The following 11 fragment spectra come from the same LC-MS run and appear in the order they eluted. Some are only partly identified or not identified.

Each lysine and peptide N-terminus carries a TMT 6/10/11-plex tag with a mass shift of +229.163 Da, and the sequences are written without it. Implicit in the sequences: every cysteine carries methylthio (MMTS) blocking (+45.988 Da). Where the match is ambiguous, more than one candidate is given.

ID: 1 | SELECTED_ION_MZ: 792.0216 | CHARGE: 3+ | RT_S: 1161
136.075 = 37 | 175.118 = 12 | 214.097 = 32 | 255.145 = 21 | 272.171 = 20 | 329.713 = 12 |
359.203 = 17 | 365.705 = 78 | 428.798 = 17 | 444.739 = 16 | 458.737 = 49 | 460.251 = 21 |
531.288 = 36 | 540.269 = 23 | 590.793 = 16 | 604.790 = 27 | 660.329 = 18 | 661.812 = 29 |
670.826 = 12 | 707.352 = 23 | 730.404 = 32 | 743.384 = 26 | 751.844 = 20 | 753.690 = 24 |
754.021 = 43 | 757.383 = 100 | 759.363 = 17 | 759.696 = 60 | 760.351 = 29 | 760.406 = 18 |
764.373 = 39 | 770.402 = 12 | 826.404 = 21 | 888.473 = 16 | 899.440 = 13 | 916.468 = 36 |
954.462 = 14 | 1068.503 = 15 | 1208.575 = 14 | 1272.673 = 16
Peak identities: y1 (175.118), y2 (272.171), y3 (359.203), y4 (460.251), y5 (531.288), y6 (660.329), y7 (757.383), b5 (730.404), b5 2+ (365.705), y2-NH3 (255.145), y8-H3PO4 (826.404), y9-H3PO4 (954.462), y10-H3PO4 (1068.503), b6-NH3 (770.402), Y immonium (136.075)
Call: RAASDGQYENQS[Phospho]PEATSPR with an M+1 precursor
Estimated confidence: low
Next best: RAASDGQ[Deamidated]Y[Phospho]ENQSPEATSPR [very low]

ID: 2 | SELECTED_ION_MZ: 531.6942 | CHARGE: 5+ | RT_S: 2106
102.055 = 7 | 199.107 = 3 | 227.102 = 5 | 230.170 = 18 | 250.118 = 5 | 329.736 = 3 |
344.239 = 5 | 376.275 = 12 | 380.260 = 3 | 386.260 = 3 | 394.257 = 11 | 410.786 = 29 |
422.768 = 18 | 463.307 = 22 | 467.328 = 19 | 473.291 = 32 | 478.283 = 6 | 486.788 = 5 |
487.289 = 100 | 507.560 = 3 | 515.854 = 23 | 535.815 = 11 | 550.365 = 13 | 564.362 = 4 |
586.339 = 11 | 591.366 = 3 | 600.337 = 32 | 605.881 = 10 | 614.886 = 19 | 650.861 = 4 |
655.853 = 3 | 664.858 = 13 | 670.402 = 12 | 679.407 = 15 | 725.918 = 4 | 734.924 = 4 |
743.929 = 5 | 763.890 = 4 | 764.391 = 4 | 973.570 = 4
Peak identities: y1 (376.275), y2 (463.307), y3 2+ (410.786), y4 2+ (467.328), y5 2+ (515.854), y5 3+ (344.239), b2 2+ (329.736), b3 2+ (394.257), b4 2+ (422.768), b5 (973.570), b5 2+ (487.289), b6 2+ (535.815), b7 2+ (600.337), b8 2+ (664.858), y6-H3PO4 2+ (550.365), y7-H3PO4 2+ (614.886), y8-H3PO4 2+ (679.407), y9-H3PO4 2+ (743.929), b5-H2O 2+ (478.283), b8-H2O 2+ (655.853), b10-H3PO4 2+ (763.890), int EP-CO (199.107), int EP (227.102), E immonium (102.055), cleaved tag (230.170), b10-H3PO4 2+ isotope (764.391)
Call: KAEGEPQ[Deamidated]EES[Phospho]PLKSK
Estimated confidence: high
Next best: none
Theoretical neutral mass: 2653.4387 Da

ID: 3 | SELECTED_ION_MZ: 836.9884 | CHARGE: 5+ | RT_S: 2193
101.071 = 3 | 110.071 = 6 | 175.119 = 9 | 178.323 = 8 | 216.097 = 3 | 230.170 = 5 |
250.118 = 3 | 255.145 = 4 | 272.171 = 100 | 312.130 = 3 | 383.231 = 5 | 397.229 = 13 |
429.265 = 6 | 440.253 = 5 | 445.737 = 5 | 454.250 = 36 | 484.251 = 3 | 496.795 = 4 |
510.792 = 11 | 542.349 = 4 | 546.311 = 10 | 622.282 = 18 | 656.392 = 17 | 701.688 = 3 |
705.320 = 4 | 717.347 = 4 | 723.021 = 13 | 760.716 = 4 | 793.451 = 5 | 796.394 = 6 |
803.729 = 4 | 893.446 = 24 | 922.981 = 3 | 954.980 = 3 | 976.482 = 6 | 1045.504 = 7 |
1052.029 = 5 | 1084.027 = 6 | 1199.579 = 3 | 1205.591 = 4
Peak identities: y1 (175.119), y2 (272.171), y4 (484.251), y7 (796.394), y8 (893.446), b2 (429.265), b3 (542.349), b4 (656.392), b5 (793.451), b5 2+ (397.229), b6 2+ (454.250), b7 2+ (510.792), b8 2+ (546.311), b15 2+ (954.980), b18 2+ (1084.027), b18 3+ (723.021), b19 3+ (760.716), b20 3+ (803.729), y2-NH3 (255.145), y9-H2O (976.482), b6-NH3 2+ (445.737), int SQ (216.097), int PPNTPD (622.282), Q immonium (101.071), H immonium (110.071), cleaved tag (230.170)
Call: AQINHNIAM[Oxidation]QN[Deamidated]GRVDGSNLEGGSQQGPS[Phospho]TPPNTPDPR
Estimated confidence: moderate
Next best: none

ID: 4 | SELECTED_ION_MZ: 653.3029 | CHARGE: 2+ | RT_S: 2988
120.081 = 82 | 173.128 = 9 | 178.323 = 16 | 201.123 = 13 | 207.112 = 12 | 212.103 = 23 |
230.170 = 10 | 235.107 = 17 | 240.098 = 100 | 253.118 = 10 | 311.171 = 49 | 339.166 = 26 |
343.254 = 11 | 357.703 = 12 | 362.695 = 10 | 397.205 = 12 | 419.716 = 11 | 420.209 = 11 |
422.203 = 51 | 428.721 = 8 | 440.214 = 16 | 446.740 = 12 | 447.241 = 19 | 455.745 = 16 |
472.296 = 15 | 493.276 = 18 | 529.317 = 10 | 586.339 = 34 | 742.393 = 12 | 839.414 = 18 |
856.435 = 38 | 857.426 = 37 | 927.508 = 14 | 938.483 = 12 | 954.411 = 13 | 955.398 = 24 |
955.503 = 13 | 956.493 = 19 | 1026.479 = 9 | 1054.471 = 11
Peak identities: y2 (253.118), b1 (343.254), b2 (472.296), b3 (529.317), b4 (586.339), b7 (954.411), y2-H2O (235.107), b6-H3PO4 (742.393), b7-H3PO4 (856.435), b8-H3PO4 (955.503), F immonium (120.081), cleaved tag (230.170)
Call: IEGGS[Phospho]SNVFS
Estimated confidence: low
Next best: IEGGSS[Phospho]NVFS [low]
The doubt is over which residue is modified.

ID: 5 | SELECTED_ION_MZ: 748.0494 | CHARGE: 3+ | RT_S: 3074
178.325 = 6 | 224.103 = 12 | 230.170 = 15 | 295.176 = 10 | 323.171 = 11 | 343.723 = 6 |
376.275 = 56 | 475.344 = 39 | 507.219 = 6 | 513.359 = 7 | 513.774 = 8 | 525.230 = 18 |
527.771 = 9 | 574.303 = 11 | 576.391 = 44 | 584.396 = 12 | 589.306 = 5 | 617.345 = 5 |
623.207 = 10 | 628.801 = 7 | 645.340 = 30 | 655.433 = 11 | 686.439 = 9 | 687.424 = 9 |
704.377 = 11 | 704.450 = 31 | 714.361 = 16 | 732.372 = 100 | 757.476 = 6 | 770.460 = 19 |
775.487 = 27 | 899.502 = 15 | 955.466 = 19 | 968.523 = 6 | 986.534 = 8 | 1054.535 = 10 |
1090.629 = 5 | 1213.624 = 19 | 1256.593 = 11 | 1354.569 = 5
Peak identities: y1 (376.275), y2 (475.344), y3 (576.391), y4 (704.450), y5 (775.487), y8 (1090.629), b12 (1354.569), y4-H2O (686.439), y4-NH3 (687.424), y4-H2O 2+ (343.723), y5-H2O (757.476), b6-H3PO4 (714.361), b9-H3PO4 (955.466), b10-H3PO4 (1054.535), b12-H3PO4 (1256.593), cleaved tag (230.170)
Call: GQ[Deamidated]GT[Phospho]ASPGSVSDLAQTVK
Estimated confidence: high
Next best: none
Theoretical neutral mass: 2241.1296 Da

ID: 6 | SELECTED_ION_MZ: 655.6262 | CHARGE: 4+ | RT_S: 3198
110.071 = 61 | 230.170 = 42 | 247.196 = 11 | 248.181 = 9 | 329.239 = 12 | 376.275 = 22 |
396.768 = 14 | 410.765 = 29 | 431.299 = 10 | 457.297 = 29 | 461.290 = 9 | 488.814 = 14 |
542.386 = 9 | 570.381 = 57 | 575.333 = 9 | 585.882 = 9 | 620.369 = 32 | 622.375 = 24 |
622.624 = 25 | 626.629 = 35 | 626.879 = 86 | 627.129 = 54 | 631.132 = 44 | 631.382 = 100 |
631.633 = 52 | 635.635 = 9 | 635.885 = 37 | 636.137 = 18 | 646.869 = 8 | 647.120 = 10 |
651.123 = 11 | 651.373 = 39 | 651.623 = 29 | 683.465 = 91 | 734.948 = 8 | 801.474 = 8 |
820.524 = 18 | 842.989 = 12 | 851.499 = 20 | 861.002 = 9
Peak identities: y1 (376.275), y3 2+ (431.299), y4 2+ (488.814), b1 (329.239), b2 (457.297), b3 (570.381), b4 (683.465), b5 (820.524), b5 2+ (410.765), b8 2+ (575.333), y11-H3PO4 2+ (851.499), a3 (542.386), precursor-H3PO4 4+ (631.132), precursor-H2O 4+ (651.123), precursor-NH3 4+ (651.373), H immonium (110.071), cleaved tag (230.170), precursor-H3PO4 4+ isotope (631.382), precursor-H3PO4 4+ 2nd isotope (631.633), precursor-NH3 4+ isotope (651.623)
Call: VQLLHSQNT[Phospho]SLIN[Deamidated]QKK
Estimated confidence: moderate
Next best: none

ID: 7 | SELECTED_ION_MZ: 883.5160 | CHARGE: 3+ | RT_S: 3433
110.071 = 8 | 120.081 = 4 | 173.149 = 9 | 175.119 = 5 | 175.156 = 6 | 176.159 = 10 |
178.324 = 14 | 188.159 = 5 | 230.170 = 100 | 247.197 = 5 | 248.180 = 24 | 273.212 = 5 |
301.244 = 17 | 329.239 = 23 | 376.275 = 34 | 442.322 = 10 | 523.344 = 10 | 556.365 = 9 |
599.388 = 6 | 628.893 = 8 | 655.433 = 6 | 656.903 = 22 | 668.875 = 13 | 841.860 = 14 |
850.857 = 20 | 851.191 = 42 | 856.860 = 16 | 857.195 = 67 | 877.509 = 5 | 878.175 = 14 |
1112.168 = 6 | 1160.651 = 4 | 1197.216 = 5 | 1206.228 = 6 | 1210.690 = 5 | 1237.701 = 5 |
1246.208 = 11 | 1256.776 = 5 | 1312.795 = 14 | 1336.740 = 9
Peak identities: y1 (376.275), y2 (523.344), y6 (1336.740), y6 2+ (668.875), y13 2+ (1160.651), b1 (329.239), b2 (442.322), b3 (556.365), b4 (655.433), b7 2+ (599.388), b8 (1312.795), b8 2+ (656.903), a1 (301.244), precursor-H3PO4 3+ (850.857), precursor-H2O 3+ (877.509), F immonium (120.081), cleaved tag (230.170), precursor-H3PO4 3+ isotope (851.191)
Call: VINVNAKN[Deamidated]Y[Phospho]KNVFK
Estimated confidence: high
Next best: none
Theoretical neutral mass: 2647.5274 Da

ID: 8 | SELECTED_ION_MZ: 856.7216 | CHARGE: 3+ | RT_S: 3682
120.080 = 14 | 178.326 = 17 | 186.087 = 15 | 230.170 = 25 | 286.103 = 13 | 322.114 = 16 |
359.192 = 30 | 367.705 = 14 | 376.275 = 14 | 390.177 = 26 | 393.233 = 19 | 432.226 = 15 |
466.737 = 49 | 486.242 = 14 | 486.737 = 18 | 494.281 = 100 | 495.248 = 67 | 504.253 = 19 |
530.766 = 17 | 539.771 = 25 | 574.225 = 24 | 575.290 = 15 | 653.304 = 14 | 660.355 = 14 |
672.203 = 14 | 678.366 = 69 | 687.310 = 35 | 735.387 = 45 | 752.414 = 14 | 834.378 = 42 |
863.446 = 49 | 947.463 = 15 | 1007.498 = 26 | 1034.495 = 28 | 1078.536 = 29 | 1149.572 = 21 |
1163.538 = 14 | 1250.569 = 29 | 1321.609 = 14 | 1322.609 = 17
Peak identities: y3 (390.177), b1 (393.233), b2 (494.281), b4 (678.366), b5 (735.387), b6 (863.446), b8 (1007.498), b9 (1078.536), b10 (1149.572), y5-H2O (574.225), y6-H2O (687.310), y7-H2O (834.378), y8-H2O (947.463), y9-H2O (1034.495), y10-H2O (1163.538), y11-H3PO4 (1250.569), y12-H3PO4 (1321.609), b4-H2O (660.355), int GQ (186.087), F immonium (120.080), cleaved tag (230.170), y12-H3PO4 isotope (1322.609)
Call: YTPSGQSGAAAS[Phospho]ESLFISN[Deamidated]HAY
Estimated confidence: high
Next best: none
Theoretical neutral mass: 2567.1420 Da

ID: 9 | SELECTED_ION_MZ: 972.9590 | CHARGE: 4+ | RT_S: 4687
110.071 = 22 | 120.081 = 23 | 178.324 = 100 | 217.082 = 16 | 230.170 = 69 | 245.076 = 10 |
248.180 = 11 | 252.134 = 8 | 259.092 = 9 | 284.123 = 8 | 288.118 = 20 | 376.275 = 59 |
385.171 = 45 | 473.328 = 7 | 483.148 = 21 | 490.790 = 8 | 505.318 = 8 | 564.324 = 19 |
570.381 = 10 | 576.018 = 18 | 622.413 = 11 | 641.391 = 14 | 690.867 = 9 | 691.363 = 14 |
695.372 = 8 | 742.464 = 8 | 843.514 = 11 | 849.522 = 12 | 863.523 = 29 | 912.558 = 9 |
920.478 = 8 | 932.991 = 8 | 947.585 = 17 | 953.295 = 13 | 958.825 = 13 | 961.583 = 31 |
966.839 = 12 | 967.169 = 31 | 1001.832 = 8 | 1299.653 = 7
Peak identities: y4 (483.148), b3 (570.381), b5 (742.464), b6 (843.514), b7 2+ (490.790), b8 2+ (564.324), b11 2+ (863.523), b11 3+ (576.018), b13 2+ (961.583), b13 3+ (641.391), b20 3+ (920.478), b21 3+ (958.825), b22 3+ (1001.832), y2-H3PO4 (217.082), y3-H3PO4 (288.118), y4-H3PO4 (385.171), int ED (245.076), int EE (259.092), int DPA (284.123), H immonium (110.071), F immonium (120.081), cleaved tag (230.170)
Call: VIQATTHFLQKPVPGFEECEDEVTSDPAT[Phospho]D with an M+1 precursor
Estimated confidence: high
Next best: none
Theoretical neutral mass: 3886.8088 Da

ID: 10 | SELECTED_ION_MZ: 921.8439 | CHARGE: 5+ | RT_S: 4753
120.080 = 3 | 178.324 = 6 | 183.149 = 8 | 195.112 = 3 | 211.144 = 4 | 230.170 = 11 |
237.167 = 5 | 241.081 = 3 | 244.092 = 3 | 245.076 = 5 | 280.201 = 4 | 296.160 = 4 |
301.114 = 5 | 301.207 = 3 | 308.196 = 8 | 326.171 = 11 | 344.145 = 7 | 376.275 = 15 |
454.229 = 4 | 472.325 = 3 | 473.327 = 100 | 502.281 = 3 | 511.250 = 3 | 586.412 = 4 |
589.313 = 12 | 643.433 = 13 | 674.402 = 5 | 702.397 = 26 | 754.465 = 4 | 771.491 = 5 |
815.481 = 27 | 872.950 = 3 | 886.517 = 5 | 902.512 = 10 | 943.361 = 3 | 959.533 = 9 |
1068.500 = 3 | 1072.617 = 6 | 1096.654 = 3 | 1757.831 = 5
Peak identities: y1 (376.275), y2 (473.327), y2 2+ (237.167), y3 (586.412), y4 (643.433), y5 (771.491), y6 (886.517), y8 (1096.654), b1 (301.207), b3 (502.281), b4 (589.313), b5 (702.397), b6 (815.481), b7 (902.512), b8 (959.533), b9 (1072.617), y5-NH3 (754.465), b15-H3PO4 (1757.831), a5 (674.402), int PL-CO (183.149), int PP (195.112), int PL (211.144), int QD (244.092), int DE (245.076), int PPT (296.160), int DQG (301.114), int PPL (308.196), int PLD (326.171), int VDE (344.145), int PLDQ (454.229), int PLDQG (511.250), cleaved tag (230.170)
Call: ASNSLISGLS[Phospho]QDEEDPPLPPTPM[Oxidation]NSLVDECPLDQGLPK with an M+1 precursor
Estimated confidence: low
Next best: ASNSLISGLSQDEEDPPLPPT[Phospho]PM[Oxidation]NSLVDECPLDQGLPK with an M+1 precursor [very low]; ASNSLISGLSQDEEDPPLPPTPM[Oxidation]NS[Phospho]LVDECPLDQGLPK with an M+1 precursor [very low]; ASNSLISGLS[Phospho]QDEEDPPLPPTPM[Oxidation]N[Deamidated]SLVDECPLDQGLPK [very low]

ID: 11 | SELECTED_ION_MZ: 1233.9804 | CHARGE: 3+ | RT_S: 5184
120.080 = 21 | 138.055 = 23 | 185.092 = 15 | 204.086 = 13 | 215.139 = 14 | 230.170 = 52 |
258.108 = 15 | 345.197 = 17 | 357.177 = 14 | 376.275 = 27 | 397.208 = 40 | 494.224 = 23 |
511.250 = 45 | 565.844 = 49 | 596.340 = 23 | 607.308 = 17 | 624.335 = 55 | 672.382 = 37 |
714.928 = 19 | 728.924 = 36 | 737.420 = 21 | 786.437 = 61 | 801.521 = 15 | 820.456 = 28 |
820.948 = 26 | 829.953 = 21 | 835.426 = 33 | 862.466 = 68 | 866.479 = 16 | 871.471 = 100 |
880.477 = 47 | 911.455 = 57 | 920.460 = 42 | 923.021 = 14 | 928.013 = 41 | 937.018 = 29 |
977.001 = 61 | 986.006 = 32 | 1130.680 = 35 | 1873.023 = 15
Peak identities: b1 (345.197), b3 (801.521), b6 (1130.680), b6 2+ (565.844), b11 2+ (835.426), b14 2+ (986.006), b9-H3PO4 2+ (672.382), b10-H3PO4 2+ (728.924), b11-H3PO4 2+ (786.437), b12-H3PO4 2+ (829.953), b13-H3PO4 2+ (880.477), b13-H2O 2+ (920.460), b14-H3PO4 (1873.023), b14-H3PO4 2+ (937.018), b14-H2O 2+ (977.001), int LT (215.139), int EQ (258.108), int IEN (357.177), int PGIE (397.208), int PGIEN (511.250), int PGIENI (624.335), cleaved tag (230.170)
Call: DKVLTDSGS[Phospho]LDSTIPGIENIITVTTEQLTT
Estimated confidence: low
Next best: DKVLTDS[Phospho]GSLDSTIPGIENIITVTTEQLTT [very low]
The doubt is over which residue is modified.

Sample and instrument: Species of origin: Mus musculus. Sample details: strain: C57BL/6J; material: quadriceps muscle; extract: TiO2 phosphopeptide enrichment (acetyl-lysine flow-through); sex: female; mixed groups: young, aged, aged + Corylin, pooled reference. The protein sample was treated with trypsin for digestion. Instrument: Orbitrap Fusion Lumos.